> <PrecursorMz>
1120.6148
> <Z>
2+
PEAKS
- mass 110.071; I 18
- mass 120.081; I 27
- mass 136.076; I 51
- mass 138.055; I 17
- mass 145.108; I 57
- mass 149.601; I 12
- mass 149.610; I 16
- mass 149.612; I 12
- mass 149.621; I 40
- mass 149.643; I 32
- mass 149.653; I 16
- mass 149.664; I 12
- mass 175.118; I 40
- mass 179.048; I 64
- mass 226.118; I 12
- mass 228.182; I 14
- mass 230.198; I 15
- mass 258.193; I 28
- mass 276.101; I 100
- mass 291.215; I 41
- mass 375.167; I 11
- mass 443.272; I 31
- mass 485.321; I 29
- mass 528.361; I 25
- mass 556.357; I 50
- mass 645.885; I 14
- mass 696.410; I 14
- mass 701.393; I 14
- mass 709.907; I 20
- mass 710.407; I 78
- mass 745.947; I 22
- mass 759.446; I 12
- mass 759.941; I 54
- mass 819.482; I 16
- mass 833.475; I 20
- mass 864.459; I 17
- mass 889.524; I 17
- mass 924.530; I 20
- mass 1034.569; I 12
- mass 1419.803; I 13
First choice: [iTRAQ4plex]-IQGLYGIK[iTRAQ4plex]EEVFLSVPC[Carbamidomethyl], probability 99%
Monoisotopic mass: 2239.2166 Da
Precursor error: -0.7 ppm
Share of listed intensity explained: 61%
Bonds covered: 11 of 16
From protein: L-lactate dehydrogenase (Ldhal6b, Q8BVP2)
Organism: Mus musculus
Peptide ends: one end was not made by the enzyme
Stretches of unproven order: Q2-G3, Y5-I7, K8-E9, L13-S14
Fragment annotation: 120.081 [immonium F] | 136.076 [immonium Y] | 145.108 [cleaved tag] | 179.048 [y1+] | 230.198 [a1+] | 258.193 [b1+] | 276.101 [y2+] | 375.167 [y3+] | 443.272 [b3+] | 528.361 [a4+] | 556.357 [b4+] | 645.885 [b9++] | 710.407 [b10++] | 759.941 [b11++] | 833.475 [b12++] | 889.524 [b7+] | 924.530 [b14-H2O++] | 1419.803 [b10+]

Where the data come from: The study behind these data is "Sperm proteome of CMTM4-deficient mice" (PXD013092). Derived from Mus musculus. The sample: material: sperm; itraq mix: Cmtm4 knockout and wild type. The peptides come from proteins digested with trypsin. Data were collected on Q Exactive.